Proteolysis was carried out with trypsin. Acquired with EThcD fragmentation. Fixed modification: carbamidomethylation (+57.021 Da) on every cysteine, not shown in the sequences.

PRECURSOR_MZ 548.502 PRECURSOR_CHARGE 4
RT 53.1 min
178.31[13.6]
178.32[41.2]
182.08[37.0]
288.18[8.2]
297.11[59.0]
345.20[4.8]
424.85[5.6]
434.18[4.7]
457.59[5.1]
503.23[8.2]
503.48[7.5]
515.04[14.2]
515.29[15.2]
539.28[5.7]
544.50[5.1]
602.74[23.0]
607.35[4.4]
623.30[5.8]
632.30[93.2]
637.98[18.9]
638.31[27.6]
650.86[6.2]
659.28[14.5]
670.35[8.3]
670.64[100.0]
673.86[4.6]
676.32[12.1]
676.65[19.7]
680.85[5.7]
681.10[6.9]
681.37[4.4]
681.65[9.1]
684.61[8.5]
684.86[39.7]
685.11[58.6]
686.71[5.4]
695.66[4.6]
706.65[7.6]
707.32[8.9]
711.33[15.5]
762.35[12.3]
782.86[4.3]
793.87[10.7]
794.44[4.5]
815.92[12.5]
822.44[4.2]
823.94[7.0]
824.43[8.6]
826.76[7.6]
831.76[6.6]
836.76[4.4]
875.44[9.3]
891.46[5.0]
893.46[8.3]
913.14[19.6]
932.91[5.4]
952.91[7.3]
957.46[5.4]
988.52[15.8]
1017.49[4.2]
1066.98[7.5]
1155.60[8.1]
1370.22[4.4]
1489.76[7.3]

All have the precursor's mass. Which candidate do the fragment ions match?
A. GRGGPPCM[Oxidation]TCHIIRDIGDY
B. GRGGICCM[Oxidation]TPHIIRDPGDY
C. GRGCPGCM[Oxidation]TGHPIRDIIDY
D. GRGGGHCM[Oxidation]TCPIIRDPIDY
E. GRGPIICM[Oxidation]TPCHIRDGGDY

The answer is GRGGGHCM[Oxidation]TCPIIRDPIDY, option D.

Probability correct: 99%
Ions assigned:
m/z 182.08: y1
m/z 288.18: c3
m/z 297.11: y2
m/z 345.20: c4
m/z 434.18: b12(3+)
m/z 539.28: c6
m/z 602.74: c11(2+)
m/z 623.30: z10(2+)
m/z 632.30: b17(3+)
m/z 637.98: c17(3+)
m/z 638.31: c17(3+) isotope
m/z 659.28: c12(2+)
m/z 670.64: b18(3+)
m/z 676.32: c18(3+)
m/z 676.65: c18(3+) isotope
m/z 706.65: z18(3+)
m/z 707.32: b13(2+)
m/z 762.35: z6
m/z 793.87: c14(2+)
m/z 875.44: z7
m/z 891.46: y7
m/z 952.91: z16(2+)
m/z 988.52: z8